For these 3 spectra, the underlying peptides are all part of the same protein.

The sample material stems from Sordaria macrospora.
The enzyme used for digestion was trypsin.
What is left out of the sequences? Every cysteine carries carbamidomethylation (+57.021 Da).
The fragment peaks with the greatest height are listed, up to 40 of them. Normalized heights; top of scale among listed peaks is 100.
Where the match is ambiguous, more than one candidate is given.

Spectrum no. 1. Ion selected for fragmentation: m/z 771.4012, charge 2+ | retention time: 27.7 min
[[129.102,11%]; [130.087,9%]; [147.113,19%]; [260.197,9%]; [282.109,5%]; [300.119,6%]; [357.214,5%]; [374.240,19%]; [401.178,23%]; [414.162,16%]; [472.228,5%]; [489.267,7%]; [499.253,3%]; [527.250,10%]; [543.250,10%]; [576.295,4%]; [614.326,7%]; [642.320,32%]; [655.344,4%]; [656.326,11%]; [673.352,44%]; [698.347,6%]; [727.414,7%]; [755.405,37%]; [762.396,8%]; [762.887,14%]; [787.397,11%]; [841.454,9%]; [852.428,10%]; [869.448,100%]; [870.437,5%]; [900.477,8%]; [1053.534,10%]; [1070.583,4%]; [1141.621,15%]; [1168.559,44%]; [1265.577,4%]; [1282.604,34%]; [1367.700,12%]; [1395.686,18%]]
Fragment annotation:
| m/z | ion |
|---|---|
| 147.113 | y1 |
| 260.197 | y2 |
| 374.240 | y3 |
| 489.267 | y4 |
| 576.295 | y5 |
| 673.352 | y6 |
| 787.397 | y7 |
| 900.477 | y8 |
| 1070.583 | y10 |
| 1141.621 | y11 |
| 401.178 | b3 |
| 543.250 | b5 |
| 642.320 | b6 |
| 755.405 | b7 |
| 869.448 | b8 |
| 1053.534 | b10 |
| 1168.559 | b11 |
| 1282.604 | b12 |
| 1395.686 | b13 |
| 698.347 | b13++ |
| 129.102 | y1-H2O |
| 130.087 | y1-NH3 |
| 357.214 | y3-NH3 |
| 655.344 | y6-H2O |
| 656.326 | y6-NH3 |
| 852.428 | b8-NH3 |
| 1265.577 | b12-NH3 |
| 614.326 | a6 |
| 727.414 | a7 |
| 841.454 | a8 |
| 1367.700 | a13 |
| 762.396 | p-H2O++ |
| 762.887 | p-NH3++ |
| 282.109 | internal-PSD-H2O |
| 300.119 | internal-PSD |
| 414.162 | internal-NPSD |
| 527.250 | internal-PSDNL |
Peptide: REDAAVLNPSDNLK
Chance of being right: 0.99

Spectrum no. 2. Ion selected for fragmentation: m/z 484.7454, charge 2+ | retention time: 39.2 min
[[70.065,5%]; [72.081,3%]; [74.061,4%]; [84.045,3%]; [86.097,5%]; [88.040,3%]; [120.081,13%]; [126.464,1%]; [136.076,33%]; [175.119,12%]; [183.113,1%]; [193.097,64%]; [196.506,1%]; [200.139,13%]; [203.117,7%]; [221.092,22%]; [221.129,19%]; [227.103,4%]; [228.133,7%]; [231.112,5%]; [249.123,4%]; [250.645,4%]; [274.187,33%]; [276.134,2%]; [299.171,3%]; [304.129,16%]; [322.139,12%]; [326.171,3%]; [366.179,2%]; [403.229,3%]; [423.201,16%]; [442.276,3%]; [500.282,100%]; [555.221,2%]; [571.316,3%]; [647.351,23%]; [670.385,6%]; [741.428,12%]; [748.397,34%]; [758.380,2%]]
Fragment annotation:
| m/z | ion |
|---|---|
| 175.119 | y1 |
| 274.187 | y2 |
| 403.229 | y3 |
| 500.282 | y4 |
| 250.645 | y4++ |
| 647.351 | y5 |
| 748.397 | y6 |
| 221.092 | b2 |
| 322.139 | b3 |
| 304.129 | b3-H2O |
| 193.097 | a2 |
| 221.129 | internal-TF-CO |
| 227.103 | internal-PE |
| 231.112 | internal-TF-H2O |
| 249.123 | internal-TF |
| 326.171 | internal-PEV |
| 70.065 | immonium P |
| 72.081 | immonium V |
| 74.061 | immonium T |
| 84.045 | immonium E-H2O |
| 120.081 | immonium F |
| 136.076 | immonium Y |
Peptide: GYTFPEVR
Chance of being right: 0.99
Likely also present: NLAVELGPR, charge 2, m/z 484.78; its peaks: b2 228.133, b3 299.171, y4 442.276, y5 571.316, y6 670.385, y7 741.428

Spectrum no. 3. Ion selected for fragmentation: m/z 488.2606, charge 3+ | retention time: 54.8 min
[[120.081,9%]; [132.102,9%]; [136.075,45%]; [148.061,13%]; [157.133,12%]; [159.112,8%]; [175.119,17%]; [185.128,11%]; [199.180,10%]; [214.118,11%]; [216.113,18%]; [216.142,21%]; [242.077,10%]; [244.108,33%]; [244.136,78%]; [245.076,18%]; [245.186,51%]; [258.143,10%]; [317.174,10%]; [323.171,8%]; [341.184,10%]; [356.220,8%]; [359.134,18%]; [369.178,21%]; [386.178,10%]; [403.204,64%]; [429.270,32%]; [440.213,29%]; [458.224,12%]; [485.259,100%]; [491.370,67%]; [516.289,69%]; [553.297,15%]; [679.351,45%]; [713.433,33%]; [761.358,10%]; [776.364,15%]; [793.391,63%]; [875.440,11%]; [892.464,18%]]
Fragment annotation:
| m/z | ion |
|---|---|
| 175.119 | y1 |
| 403.204 | y3 |
| 516.289 | y4 |
| 679.351 | y5 |
| 793.391 | y6 |
| 892.464 | y7 |
| 458.224 | b5 |
| 386.178 | y3-NH3 |
| 776.364 | y6-NH3 |
| 875.440 | y7-NH3 |
| 369.178 | b4-H2O |
| 440.213 | b5-H2O |
| 553.297 | b6-H2O |
| 157.133 | internal-AI-CO |
| 185.128 | internal-AI |
| 214.118 | internal-VN |
| 258.143 | internal-ASV |
| 136.075 | immonium Y |
Peptide: EASVAIVNYINNR
Chance of being right: 0.99

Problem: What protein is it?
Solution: Uncharacterized protein (SMACR_06414, A0A8S8ZIA6).

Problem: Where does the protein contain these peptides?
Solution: EASVAIVNYINNR (62-74), GYTFPEVR (164-171), REDAAVLNPSDNLK (172-185).

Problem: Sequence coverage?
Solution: Residue count: 35 covered of 653 total (5%).